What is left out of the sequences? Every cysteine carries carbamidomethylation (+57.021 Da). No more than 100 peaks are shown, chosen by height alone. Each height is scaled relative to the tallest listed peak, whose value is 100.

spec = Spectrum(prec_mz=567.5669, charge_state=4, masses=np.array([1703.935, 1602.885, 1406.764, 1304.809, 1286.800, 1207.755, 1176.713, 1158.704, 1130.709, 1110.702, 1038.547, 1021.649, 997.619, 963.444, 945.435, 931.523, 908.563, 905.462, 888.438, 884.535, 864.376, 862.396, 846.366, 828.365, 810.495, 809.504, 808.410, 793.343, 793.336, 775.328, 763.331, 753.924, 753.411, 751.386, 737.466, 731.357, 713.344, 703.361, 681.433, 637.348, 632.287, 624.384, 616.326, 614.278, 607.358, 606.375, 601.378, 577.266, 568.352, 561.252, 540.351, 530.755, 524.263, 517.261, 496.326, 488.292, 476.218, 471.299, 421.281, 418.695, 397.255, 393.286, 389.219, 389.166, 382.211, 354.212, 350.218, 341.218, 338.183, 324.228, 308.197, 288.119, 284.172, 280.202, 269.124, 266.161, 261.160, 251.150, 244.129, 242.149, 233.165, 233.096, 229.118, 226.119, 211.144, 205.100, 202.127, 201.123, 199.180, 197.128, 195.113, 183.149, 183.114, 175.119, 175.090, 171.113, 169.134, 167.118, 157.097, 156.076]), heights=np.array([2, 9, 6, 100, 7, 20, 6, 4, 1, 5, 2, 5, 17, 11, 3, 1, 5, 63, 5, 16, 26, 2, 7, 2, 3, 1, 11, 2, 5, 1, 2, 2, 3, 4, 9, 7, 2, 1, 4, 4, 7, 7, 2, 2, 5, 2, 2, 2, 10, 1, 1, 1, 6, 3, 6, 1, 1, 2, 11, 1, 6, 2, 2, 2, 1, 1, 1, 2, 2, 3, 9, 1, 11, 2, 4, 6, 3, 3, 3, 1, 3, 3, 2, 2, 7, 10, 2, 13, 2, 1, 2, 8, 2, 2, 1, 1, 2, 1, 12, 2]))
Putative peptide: TMDKTSEAVPPIIFLQVLHK 99%
Modifications: none
Elemental formula: C104H171N25O29S
Mass error: -0.5 ppm
Intensity explained: 59%
Backbone bonds with an ion: 15 of 19
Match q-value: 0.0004
From protein: Ubiquitin carboxyl-terminal hydrolase (NEMVEDRAFT_v1g189407, A7SFZ8)
Species: Nematostella vectensis
Precursor neutral mass: 2266.238 Da
Order taken from the database: T1-M2, D3-K4, S6-E7, H19-K20
Fragment matches:
284.172 → y2
397.255 → y3
496.326 → y4
624.384 → y5
737.466 → y6
884.535 → y7
997.619 → y8
1110.702 → y9
1207.755 → y10
1304.809 → y11
233.096 → b2
476.218 → b4
577.266 → b5
793.343 → b7
864.376 → b8
963.444 → b9
530.755 → b10²⁺
266.161 → y2-H2O
607.358 → y5-NH3
775.328 → b7-H2O
846.366 → b8-H2O
945.435 → b9-H2O
205.100 → a2
167.118 → internal-PP-CO
169.134 → internal-VP-CO
171.113 → internal-AV
183.149 → internal-PI-CO
195.113 → internal-PP
197.128 → internal-VP
211.144 → internal-PI
233.165 → internal-IF-CO
242.149 → internal-LQ
244.129 → internal-DK
251.150 → internal-LH
261.160 → internal-IF
288.119 → internal-SEA
308.197 → internal-PPI
324.228 → internal-PII
341.218 → internal-LQV
350.218 → internal-VLH
389.166 → internal-TSEA
389.219 → internal-FLQ
421.281 → internal-PPII
471.299 → internal-PIIF
568.352 → internal-PPIIF
681.433 → internal-PPIIFL

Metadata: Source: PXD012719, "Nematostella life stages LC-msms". Sample from Nematostella vectensis. Proteins were proteolysed with trypsin. The experiment used Q Exactive as its mass spectrometer. Processing: isotope clusters collapsed and converted to charge 1; other peaks left as measured.